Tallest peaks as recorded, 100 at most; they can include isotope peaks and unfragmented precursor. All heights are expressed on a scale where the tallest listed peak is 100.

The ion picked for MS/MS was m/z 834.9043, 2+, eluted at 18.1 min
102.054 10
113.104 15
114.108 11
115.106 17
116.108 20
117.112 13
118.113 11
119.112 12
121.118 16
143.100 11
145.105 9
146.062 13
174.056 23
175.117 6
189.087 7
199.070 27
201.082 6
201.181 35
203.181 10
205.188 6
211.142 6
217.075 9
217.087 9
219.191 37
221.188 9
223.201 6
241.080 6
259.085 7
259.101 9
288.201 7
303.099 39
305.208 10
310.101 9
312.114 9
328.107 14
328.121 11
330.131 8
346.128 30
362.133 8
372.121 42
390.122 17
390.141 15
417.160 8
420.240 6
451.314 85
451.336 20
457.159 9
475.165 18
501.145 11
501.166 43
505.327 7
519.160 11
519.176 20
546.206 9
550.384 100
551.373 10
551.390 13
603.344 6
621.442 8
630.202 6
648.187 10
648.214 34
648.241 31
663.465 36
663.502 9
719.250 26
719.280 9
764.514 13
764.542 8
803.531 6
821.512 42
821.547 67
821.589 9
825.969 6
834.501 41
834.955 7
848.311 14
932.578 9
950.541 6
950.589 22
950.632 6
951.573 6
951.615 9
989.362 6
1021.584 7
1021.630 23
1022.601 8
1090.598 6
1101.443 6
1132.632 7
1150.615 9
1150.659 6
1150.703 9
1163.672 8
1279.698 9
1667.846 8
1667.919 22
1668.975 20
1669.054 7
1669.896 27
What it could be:
  (ac)-MESEEAEGTIVK(itraq8) (confidence 99%)
Modified residues: acetylation on the N-terminus and an iTRAQ 8-plex tag on K12
Molecular formula: C63[13C]7H117N16[15N]O27S
Precursor error: -17.4 ppm
Share of listed intensity explained: 52%
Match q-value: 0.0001
Neutral mass: 1667.794 Da
Order not fixed by the main ion series: none
Peak identities: 451.314 = y1 +K(itraq8), 550.384 = y2 +V, 663.465 = y3 +I, 764.514 = y4 +T, 821.547 = y5 +G, 950.589 = y6 +E, 1021.630 = y7 +A, 1150.659 = y8 +E, 1279.698 = y9 +E, 174.056 = b1 +(ac)-M, 303.099 = b2 +E, 519.176 = b4 +SE, 648.214 = b5 +E, 719.250 = b6 +A, 848.311 = b7 +E, 803.531 = y5-18, 932.578 = y6-18, 1132.632 = y8-18, 372.121 = b3-18, 501.166 = b4-18, 630.202 = b5-18, 1101.443 = b10-18, 146.062 = a1, 362.133 = a3, 330.131 = internal EEA, 417.160 = internal SEEA, 475.165 = internal ESEE, 102.054 = E immonium, 113.104 = tag reporter, 114.108 = tag reporter, 115.106 = tag reporter, 116.108 = tag reporter, 117.112 = tag reporter, 118.113 = tag reporter, 119.112 = tag reporter, 121.118 = tag reporter, 551.390 = y2 iso1

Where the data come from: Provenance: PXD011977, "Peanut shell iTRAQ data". The sample material stems from Arachis hypogaea. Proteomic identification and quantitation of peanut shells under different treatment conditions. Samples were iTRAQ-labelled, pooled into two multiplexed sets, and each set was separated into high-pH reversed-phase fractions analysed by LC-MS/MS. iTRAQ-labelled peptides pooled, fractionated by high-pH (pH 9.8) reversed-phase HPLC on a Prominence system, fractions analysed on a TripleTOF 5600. Conditions of this sample: run type: fraction series; material: shell; extract: high-pH reversed-phase peptide fraction; itraq channels: mixed treatment conditions. Digestion protease: trypsin. Data acquired on TripleTOF 5600.